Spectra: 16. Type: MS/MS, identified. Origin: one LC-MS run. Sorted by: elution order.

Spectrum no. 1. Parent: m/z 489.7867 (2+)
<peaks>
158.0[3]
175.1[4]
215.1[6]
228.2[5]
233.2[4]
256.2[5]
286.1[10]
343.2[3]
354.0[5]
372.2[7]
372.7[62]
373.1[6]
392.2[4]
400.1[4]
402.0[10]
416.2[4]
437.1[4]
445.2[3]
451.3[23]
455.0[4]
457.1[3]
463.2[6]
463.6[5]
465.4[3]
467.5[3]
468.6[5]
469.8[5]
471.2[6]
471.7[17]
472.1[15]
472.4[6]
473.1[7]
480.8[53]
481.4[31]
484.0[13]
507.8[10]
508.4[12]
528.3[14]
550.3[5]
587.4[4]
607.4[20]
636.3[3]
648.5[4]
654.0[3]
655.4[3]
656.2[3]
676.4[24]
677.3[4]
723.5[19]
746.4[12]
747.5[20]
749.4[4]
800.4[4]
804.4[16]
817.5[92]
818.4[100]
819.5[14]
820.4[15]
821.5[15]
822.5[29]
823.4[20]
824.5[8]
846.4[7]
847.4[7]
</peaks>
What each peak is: 175.1 -> y1, 416.2 -> y4, 587.4 -> y6, 392.2 -> b1, 676.4 -> b4, 747.5 -> b5, 804.4 -> b6, 215.1 -> y2-NH3, 286.1 -> y3-NH3, 480.8 -> p-H2O²⁺, 677.3 -> b4 isotope
Top candidate: [+304.2071]-SNGIAGR
Confidence in the match: 0.99
Close rivals: -
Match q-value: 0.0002

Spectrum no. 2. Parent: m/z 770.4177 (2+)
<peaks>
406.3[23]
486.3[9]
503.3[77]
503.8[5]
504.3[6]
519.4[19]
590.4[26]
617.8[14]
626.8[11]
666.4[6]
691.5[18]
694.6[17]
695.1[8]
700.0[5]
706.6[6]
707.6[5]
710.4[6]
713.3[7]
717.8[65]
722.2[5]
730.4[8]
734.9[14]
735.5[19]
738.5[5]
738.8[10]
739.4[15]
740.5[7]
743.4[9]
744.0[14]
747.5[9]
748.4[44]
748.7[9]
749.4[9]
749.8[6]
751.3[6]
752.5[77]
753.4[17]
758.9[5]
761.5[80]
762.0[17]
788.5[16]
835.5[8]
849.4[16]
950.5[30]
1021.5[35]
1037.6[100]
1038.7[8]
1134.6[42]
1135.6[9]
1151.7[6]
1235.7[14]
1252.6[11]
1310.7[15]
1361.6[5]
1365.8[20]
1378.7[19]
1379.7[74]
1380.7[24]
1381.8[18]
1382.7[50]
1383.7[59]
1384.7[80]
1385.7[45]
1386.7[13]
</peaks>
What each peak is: 503.3 -> y4, 849.4 -> y8, 950.5 -> y9, 1021.5 -> y10, 1134.6 -> y11, 406.3 -> b1, 519.4 -> b2, 590.4 -> b3, 691.5 -> b4, 748.4 -> b5, 835.5 -> b6, 1037.6 -> b8, 1151.7 -> b9, 1252.6 -> b10, 1365.8 -> b11, 486.3 -> y4-NH3, 730.4 -> b5-H2O, 1235.7 -> b10-NH3, 761.5 -> p-H2O²⁺, 1038.7 -> b8 isotope, 1135.6 -> y11 isotope
Top candidate: [+304.2071]-TLATGSSDNTIR
Confidence in the match: 0.99
Close rivals: -
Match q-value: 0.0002

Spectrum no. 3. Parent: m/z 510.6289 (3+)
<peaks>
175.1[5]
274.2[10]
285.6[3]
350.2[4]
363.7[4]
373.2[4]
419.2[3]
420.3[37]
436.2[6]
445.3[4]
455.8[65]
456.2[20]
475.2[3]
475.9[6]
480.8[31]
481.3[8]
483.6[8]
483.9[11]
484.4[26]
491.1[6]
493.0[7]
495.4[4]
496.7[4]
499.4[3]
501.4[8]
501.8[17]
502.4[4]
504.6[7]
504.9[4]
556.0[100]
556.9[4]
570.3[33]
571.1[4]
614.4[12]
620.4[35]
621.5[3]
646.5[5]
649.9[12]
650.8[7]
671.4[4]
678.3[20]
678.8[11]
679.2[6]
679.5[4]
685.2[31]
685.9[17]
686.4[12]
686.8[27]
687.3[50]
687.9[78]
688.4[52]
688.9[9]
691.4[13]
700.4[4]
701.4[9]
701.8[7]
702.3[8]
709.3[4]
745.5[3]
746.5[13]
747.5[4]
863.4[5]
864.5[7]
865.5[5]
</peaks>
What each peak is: 175.1 -> y1, 570.3 -> y6, 363.7 -> y7²⁺, 455.8 -> y9²⁺, 556.0 -> y11²⁺, 620.4 -> b3, 691.4 -> b4, 480.8 -> b6²⁺, 614.4 -> b9²⁺, 649.9 -> b10²⁺, 678.3 -> b11²⁺, 420.3 -> b1 or y8²⁺, 621.5 -> b3 isotope
Top candidate: [+304.2071]-DAEALRPAVAGR
Confidence in the match: 0.99
Close rivals: -
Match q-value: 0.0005

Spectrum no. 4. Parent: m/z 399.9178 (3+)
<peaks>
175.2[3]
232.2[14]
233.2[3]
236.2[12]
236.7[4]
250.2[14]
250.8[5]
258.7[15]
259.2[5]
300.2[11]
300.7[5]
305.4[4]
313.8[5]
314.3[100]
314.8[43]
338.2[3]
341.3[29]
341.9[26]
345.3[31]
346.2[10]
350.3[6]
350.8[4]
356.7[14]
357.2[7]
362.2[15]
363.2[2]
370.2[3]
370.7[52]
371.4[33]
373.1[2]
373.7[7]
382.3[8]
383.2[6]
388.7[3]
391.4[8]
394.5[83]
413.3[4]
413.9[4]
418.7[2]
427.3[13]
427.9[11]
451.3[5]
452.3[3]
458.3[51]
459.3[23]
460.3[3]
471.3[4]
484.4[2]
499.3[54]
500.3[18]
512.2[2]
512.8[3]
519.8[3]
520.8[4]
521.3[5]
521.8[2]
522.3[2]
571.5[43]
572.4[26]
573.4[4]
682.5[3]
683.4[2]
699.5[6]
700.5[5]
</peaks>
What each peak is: 175.2 -> y1, 232.2 -> y2, 345.3 -> y3, 458.3 -> y4, 571.5 -> y5, 699.5 -> y6, 350.3 -> y6²⁺, 362.2 -> b1, 499.3 -> b2, 250.2 -> b2²⁺, 314.3 -> b3²⁺, 370.7 -> b4²⁺, 427.3 -> b5²⁺, 363.2 -> b1 isotope, 500.3 -> b2 isotope
Top candidate: [+304.2071]-GHQLIIGR
Confidence in the match: 0.99
Close rivals: -
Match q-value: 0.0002

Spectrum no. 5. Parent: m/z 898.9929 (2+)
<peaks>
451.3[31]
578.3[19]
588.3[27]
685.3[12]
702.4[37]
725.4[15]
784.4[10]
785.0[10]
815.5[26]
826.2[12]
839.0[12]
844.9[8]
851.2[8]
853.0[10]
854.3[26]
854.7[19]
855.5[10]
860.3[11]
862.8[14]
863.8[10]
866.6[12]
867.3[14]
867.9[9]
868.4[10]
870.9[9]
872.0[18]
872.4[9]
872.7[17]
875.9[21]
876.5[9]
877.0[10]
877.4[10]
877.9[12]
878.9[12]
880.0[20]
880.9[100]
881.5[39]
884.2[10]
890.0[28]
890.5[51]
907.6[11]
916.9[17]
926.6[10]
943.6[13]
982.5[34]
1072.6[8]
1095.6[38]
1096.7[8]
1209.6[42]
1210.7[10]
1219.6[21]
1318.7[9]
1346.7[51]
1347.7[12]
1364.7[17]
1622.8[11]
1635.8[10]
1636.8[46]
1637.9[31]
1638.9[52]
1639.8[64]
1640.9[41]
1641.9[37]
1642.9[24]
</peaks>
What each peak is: 451.3 -> y1, 588.3 -> y2, 702.4 -> y3, 815.5 -> y4, 943.6 -> y5, 1072.6 -> y6, 1219.6 -> y7, 578.3 -> b3, 725.4 -> b4, 854.3 -> b5, 982.5 -> b6, 1095.6 -> b7, 1209.6 -> b8, 1346.7 -> b9, 1318.7 -> a9, 890.5 -> p-H2O²⁺, 1096.7 -> b7 isotope, 1210.7 -> b8 isotope, 1347.7 -> b9 isotope
Top candidate: [+304.2071]-GSEFEQINHK[+304.2071]
Confidence in the match: 0.99
Close rivals: -
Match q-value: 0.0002

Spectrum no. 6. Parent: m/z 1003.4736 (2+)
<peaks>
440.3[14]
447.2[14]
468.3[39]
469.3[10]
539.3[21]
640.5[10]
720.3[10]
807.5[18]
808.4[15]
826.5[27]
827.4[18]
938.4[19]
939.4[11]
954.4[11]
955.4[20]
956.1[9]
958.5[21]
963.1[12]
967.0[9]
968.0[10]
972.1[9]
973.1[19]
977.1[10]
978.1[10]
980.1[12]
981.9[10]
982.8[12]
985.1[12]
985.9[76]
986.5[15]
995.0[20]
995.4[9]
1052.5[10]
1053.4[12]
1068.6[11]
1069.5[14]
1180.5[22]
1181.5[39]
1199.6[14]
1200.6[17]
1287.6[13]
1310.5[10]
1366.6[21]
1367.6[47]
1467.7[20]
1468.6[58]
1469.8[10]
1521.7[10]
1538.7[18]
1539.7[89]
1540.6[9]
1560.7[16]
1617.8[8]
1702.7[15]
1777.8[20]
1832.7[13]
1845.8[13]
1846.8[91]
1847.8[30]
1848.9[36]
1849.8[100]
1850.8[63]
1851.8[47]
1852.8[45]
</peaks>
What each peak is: 447.2 -> y5, 720.3 -> y7, 807.5 -> y8, 938.4 -> y9, 1052.5 -> y10, 1180.5 -> y11, 1366.6 -> y13, 1467.7 -> y14, 1538.7 -> y15, 468.3 -> b1, 539.3 -> b2, 640.5 -> b3, 826.5 -> b5, 954.4 -> b6, 1068.6 -> b7, 1199.6 -> b8, 1521.7 -> y15-NH3, 1181.5 -> b8-H2O, 440.3 -> a1, 469.3 -> b1 isotope, 827.4 -> b5 isotope, 939.4 -> y9 isotope
Top candidate: [+304.2071]-YATGEQNMSC[+57.0215]LGGASR
Confidence in the match: 0.99
Close rivals: -
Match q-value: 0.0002

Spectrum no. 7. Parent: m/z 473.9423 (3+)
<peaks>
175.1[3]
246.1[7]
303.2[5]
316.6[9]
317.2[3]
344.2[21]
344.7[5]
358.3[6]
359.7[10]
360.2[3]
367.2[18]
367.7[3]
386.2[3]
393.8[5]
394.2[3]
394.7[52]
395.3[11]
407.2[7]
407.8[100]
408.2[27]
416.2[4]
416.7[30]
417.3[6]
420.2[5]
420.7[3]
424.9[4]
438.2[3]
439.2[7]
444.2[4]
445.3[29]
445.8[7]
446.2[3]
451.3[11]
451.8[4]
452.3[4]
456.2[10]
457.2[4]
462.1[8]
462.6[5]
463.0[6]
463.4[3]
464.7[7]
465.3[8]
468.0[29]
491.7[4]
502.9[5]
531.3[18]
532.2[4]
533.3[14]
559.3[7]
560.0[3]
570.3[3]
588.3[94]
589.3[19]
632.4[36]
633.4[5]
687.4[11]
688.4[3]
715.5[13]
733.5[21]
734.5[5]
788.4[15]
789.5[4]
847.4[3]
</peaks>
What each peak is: 175.1 -> y1, 303.2 -> y2, 416.2 -> y3, 531.3 -> y4, 588.3 -> y5, 687.4 -> y6, 344.2 -> y6²⁺, 788.4 -> y7, 394.7 -> y7²⁺, 444.2 -> y8²⁺, 420.2 -> b1, 533.3 -> b2, 632.4 -> b3, 733.5 -> b4, 416.7 -> b5²⁺, 445.3 -> b6²⁺, 559.3 -> b8²⁺, 715.5 -> b4-H2O, 407.8 -> b5-H2O²⁺, 468.0 -> p-H2O³⁺, 532.2 -> y4 isotope, 589.3 -> y5 isotope, 633.4 -> b3 isotope, 688.4 -> y6 isotope, 734.5 -> b4 isotope, 789.5 -> y7 isotope
Top candidate: [+304.2071]-DLVTVGDLQR
Confidence in the match: 0.99
Close rivals: -
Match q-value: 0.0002

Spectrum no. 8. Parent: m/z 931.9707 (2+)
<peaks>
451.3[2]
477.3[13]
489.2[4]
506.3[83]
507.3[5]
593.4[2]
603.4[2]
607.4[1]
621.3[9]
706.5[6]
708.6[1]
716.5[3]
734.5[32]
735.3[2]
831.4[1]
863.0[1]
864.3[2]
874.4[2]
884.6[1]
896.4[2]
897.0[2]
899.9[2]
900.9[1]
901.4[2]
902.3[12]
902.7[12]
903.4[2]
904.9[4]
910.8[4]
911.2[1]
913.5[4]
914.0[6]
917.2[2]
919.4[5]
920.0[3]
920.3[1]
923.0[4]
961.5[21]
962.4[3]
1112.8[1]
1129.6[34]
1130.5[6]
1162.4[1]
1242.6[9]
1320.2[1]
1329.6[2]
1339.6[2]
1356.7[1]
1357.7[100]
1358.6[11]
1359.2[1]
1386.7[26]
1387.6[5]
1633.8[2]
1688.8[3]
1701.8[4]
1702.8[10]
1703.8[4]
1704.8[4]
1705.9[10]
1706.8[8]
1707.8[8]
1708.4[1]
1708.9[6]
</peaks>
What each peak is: 961.5 -> y8, 1129.6 -> y10, 1242.6 -> y11, 1386.7 -> y13, 477.3 -> b2, 734.5 -> b5, 902.3 -> b7, 1357.7 -> b11, 1688.8 -> b14, 489.2 -> y4-NH3, 716.5 -> b5-H2O, 1339.6 -> b11-H2O, 706.5 -> a5, 506.3 -> y4 or a3, 621.3 -> y5 or b4, 923.0 -> p-H2O²⁺, 735.3 -> b5 isotope, 962.4 -> y8 isotope, 1130.5 -> y10 isotope, 1358.6 -> b11 isotope, 1387.6 -> y13 isotope
Top candidate: [+304.2071]-GDGSLPAPGWDPAYR
Confidence in the match: 0.99
Close rivals: -
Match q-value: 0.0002

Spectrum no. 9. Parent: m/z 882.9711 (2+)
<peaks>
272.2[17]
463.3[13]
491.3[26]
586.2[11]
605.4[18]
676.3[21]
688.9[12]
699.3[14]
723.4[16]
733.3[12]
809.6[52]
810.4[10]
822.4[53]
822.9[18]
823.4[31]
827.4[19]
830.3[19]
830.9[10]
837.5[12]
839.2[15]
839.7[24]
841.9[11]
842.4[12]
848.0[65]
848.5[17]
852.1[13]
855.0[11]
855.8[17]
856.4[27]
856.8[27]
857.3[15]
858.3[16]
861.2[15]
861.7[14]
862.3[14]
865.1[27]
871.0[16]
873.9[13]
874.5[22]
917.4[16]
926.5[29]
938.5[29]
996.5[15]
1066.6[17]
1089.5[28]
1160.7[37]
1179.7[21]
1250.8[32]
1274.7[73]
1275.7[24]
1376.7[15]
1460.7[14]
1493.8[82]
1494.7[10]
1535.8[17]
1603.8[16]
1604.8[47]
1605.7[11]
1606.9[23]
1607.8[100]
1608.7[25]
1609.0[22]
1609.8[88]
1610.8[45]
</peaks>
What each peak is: 272.2 -> y2, 586.2 -> y6, 699.3 -> y7, 827.4 -> y8, 926.5 -> y9, 1089.5 -> y10, 1160.7 -> y11, 1274.7 -> y12, 491.3 -> b1, 605.4 -> b2, 676.3 -> b3, 938.5 -> b5, 1066.6 -> b6, 1179.7 -> b7, 1250.8 -> b8, 1493.8 -> b11, 822.4 -> b4-NH3, 463.3 -> a1, 873.9 -> p-H2O²⁺, 1275.7 -> y12 isotope, 1494.7 -> b11 isotope
Top candidate: [+304.2071]-WNAYVQLAGGEPR
Confidence in the match: 0.99
Close rivals: -
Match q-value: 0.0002

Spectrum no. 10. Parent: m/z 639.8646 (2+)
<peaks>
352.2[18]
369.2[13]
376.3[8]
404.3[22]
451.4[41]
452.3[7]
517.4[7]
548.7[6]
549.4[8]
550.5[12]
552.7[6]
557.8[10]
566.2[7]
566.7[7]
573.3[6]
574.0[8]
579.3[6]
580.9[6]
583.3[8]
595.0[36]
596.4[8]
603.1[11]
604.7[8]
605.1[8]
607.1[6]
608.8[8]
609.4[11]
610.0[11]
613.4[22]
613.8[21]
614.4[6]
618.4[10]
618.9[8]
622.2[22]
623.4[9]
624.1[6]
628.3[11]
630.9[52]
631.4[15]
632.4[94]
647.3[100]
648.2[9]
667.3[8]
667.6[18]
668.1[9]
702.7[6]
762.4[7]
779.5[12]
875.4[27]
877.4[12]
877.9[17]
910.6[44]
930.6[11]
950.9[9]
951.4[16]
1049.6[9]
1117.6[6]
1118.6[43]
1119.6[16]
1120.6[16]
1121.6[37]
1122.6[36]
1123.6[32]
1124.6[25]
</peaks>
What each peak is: 369.2 -> y3, 647.3 -> y5, 875.4 -> y7, 404.3 -> b1, 517.4 -> b2, 632.4 -> b3, 779.5 -> b4, 910.6 -> b5, 352.2 -> y3-NH3, 376.3 -> a1, 630.9 -> p-H2O²⁺, 648.2 -> y5 isotope
Top candidate: [+304.2071]-VIDFMPPR
Confidence in the match: 0.98
Close rivals: -
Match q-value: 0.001

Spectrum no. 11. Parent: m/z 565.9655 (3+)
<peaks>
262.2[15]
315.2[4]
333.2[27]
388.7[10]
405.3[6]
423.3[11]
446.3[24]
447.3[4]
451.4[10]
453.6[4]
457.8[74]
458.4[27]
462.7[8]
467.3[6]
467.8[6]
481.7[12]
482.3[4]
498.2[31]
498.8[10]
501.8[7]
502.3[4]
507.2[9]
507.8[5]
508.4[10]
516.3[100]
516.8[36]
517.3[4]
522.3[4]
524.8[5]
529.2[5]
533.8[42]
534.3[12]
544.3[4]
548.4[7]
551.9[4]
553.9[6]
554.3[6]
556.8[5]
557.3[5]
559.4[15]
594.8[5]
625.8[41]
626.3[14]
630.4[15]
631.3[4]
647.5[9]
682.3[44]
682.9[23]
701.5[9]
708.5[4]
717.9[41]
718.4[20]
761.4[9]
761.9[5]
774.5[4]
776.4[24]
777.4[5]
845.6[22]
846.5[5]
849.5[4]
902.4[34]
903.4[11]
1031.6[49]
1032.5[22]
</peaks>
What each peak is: 262.2 -> y2, 333.2 -> y3, 446.3 -> y4, 559.4 -> y5, 630.4 -> y6, 701.5 -> y7, 522.3 -> b2, 708.5 -> b3, 498.2 -> b6²⁺, 533.8 -> b7²⁺, 625.8 -> b9²⁺, 682.3 -> b10²⁺, 717.9 -> b11²⁺, 761.4 -> b12²⁺, 315.2 -> y3-H2O, 524.8 -> b7-H2O²⁺, 447.3 -> y4 isotope, 631.3 -> y6 isotope
Top candidate: [+304.2071]-GC[+57.0215]WTDAAALLASR
Confidence in the match: 0.90
Close rivals: -
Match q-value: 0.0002

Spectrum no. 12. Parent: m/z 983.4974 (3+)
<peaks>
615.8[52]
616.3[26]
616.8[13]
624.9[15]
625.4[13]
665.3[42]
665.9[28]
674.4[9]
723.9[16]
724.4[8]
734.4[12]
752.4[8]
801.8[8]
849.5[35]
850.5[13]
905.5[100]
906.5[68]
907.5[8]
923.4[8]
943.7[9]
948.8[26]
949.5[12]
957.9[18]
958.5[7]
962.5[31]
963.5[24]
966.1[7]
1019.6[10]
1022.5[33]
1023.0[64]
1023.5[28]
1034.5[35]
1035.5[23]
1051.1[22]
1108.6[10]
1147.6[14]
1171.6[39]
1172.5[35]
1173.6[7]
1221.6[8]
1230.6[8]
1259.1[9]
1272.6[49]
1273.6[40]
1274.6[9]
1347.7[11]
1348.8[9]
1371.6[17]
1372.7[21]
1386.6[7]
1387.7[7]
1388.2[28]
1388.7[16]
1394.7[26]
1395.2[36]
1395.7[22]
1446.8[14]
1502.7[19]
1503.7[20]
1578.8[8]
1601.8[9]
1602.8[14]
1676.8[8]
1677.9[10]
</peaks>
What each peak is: 905.5 -> y9, 1034.5 -> y10, 1171.6 -> y11, 1272.6 -> y12, 1371.6 -> y13, 1502.7 -> y14, 1601.8 -> y15, 801.8 -> y15²⁺, 1259.1 -> y24²⁺, 734.4 -> b4, 849.5 -> b5, 962.5 -> b6, 1019.6 -> b7, 1147.6 -> b8, 624.9 -> b9²⁺, 1347.7 -> b10, 674.4 -> b10²⁺, 1446.8 -> b11, 1676.8 -> b13, 957.9 -> b15²⁺, 1023.0 -> b16²⁺, 1388.2 -> b24²⁺, 1230.6 -> b9-H2O, 949.5 -> b15-NH3²⁺ or b15-H2O²⁺, 850.5 -> b5 isotope, 906.5 -> y9 isotope, 963.5 -> b6 isotope, 1035.5 -> y10 isotope, 1172.5 -> y11 isotope, 1273.6 -> y12 isotope, 1348.8 -> b10 isotope, 1503.7 -> y14 isotope
Top candidate: [+304.2071]-QSVDDLGQTVVMVTHEPSAAAFADR
Confidence in the match: 0.99
Close rivals: -
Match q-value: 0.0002

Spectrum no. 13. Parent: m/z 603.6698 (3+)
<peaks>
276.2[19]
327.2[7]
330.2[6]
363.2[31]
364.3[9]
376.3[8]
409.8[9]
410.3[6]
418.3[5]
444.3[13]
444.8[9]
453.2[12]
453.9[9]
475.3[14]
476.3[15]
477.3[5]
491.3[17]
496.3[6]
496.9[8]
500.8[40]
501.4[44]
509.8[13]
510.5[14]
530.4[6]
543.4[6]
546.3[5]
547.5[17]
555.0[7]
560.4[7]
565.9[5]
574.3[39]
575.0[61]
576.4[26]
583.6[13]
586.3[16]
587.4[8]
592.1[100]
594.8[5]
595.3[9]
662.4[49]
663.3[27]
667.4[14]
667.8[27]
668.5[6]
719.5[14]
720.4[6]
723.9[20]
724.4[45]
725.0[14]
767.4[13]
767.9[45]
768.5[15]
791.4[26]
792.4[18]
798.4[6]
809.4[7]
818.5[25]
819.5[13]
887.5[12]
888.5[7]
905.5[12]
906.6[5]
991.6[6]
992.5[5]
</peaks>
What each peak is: 276.2 -> y2, 363.2 -> y3, 476.3 -> y4, 662.4 -> y6, 791.4 -> y7, 991.6 -> y9, 496.3 -> y9²⁺, 595.3 -> y11²⁺, 418.3 -> b1, 719.5 -> b4, 818.5 -> b5, 905.5 -> b6, 509.8 -> b7²⁺, 574.3 -> b8²⁺, 667.4 -> b10²⁺, 723.9 -> b11²⁺, 767.9 -> b12²⁺, 500.8 -> b7-H2O²⁺, 887.5 -> y8-NH3 or b6-H2O, 364.3 -> y3 isotope, 663.3 -> y6 isotope, 720.4 -> b4 isotope, 819.5 -> b5 isotope, 906.6 -> b6 isotope, 992.5 -> y9 isotope
Top candidate: [+304.2071]-LSDVVSLEGELSTR
Confidence in the match: 0.99
Close rivals: -
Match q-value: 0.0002

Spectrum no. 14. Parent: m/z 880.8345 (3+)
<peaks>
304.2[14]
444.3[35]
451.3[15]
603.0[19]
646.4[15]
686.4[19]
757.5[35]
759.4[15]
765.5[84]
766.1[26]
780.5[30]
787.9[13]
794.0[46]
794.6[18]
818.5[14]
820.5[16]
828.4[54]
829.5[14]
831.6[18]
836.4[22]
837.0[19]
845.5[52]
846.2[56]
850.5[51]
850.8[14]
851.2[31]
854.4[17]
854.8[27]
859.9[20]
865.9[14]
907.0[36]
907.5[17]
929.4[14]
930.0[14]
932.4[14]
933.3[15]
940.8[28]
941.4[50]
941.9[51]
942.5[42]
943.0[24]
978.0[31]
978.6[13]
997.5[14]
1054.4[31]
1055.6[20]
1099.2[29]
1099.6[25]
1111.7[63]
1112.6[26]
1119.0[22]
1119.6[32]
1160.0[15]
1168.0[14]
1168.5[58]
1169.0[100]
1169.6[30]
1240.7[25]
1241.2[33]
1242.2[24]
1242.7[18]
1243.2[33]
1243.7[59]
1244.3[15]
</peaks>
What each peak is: 444.3 -> y4, 686.4 -> y6, 757.5 -> y7, 828.4 -> y8, 941.4 -> y9, 1111.7 -> y11, 837.0 -> y16²⁺, 929.4 -> y18²⁺, 765.5 -> b11²⁺, 794.0 -> b12²⁺, 850.5 -> b13²⁺, 907.0 -> b14²⁺, 978.6 -> b16²⁺, 1099.2 -> b18²⁺, 829.5 -> y8 isotope, 1112.6 -> y11 isotope
Top candidate: [+304.2071]-LLRPLAESETDGLLAALEPATR
Confidence in the match: 0.90
Close rivals: -
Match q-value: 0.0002

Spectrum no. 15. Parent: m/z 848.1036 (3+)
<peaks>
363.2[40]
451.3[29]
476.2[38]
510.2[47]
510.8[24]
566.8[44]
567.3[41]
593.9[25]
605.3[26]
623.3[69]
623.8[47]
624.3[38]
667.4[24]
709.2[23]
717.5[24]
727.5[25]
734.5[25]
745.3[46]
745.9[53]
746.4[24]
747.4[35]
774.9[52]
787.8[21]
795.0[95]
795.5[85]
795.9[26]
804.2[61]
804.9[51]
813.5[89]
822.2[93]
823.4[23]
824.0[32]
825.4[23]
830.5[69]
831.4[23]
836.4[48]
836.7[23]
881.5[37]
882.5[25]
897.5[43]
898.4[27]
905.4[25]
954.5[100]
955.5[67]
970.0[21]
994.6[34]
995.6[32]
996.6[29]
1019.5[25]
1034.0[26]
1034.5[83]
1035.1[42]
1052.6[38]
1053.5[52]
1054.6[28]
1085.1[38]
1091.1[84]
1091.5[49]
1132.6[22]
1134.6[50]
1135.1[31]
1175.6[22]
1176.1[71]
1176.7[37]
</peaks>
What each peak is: 363.2 -> y3, 476.2 -> y4, 605.3 -> y5, 734.5 -> y6, 897.5 -> y7, 954.5 -> y8, 1053.5 -> y9, 717.5 -> b4, 1019.5 -> b7, 1132.6 -> b8, 745.3 -> b11²⁺, 795.0 -> b12²⁺, 1034.0 -> b16²⁺, 1175.6 -> b19-H2O²⁺, 898.4 -> y7 isotope, 955.5 -> y8 isotope, 1054.6 -> y9 isotope
Top candidate: [+304.2071]-ILDAC[+57.0215]AALLDEVGYEELSTR
Confidence in the match: 0.99
Close rivals: -
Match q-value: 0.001

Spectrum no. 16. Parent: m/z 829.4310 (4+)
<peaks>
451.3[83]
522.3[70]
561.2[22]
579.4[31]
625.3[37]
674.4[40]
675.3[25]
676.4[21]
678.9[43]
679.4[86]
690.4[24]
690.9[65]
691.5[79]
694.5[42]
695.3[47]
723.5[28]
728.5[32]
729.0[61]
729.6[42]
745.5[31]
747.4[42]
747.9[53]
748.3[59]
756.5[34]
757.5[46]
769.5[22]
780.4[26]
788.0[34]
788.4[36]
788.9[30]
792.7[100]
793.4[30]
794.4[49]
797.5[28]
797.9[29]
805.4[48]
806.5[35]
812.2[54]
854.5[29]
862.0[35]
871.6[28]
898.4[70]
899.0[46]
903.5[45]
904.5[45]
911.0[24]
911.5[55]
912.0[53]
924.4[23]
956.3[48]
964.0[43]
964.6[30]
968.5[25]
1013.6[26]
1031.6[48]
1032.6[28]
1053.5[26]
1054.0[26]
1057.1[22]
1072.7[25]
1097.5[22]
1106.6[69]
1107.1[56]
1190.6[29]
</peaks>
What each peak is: 451.3 -> y1, 522.3 -> y2, 579.4 -> y3, 694.5 -> y4, 797.5 -> y12²⁺, 1053.5 -> y17²⁺, 690.4 -> b4, 924.4 -> b6, 911.0 -> b15²⁺, 1097.5 -> b18²⁺, 1190.6 -> b20²⁺
Top candidate: [+304.2071]-GEQAYAQGTGLIDIVDAWDAIEDGAK[+304.2071]
Confidence in the match: 0.90
Close rivals: -
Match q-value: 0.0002

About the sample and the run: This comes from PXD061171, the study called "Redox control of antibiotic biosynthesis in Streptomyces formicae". Sample origin: Streptomyces formicae. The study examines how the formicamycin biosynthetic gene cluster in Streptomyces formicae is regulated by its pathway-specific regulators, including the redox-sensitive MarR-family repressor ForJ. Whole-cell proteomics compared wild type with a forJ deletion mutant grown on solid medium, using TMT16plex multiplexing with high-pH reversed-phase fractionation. Recorded for this sample: material: whole-cell biomass; medium: SFM agar; time: 5 days growth. The enzyme used for digestion was trypsin. Fragmentation was carried out by CID, with Orbitrap Eclipse as the instrument. Expect fragment mass errors of up to 0.5 m/z.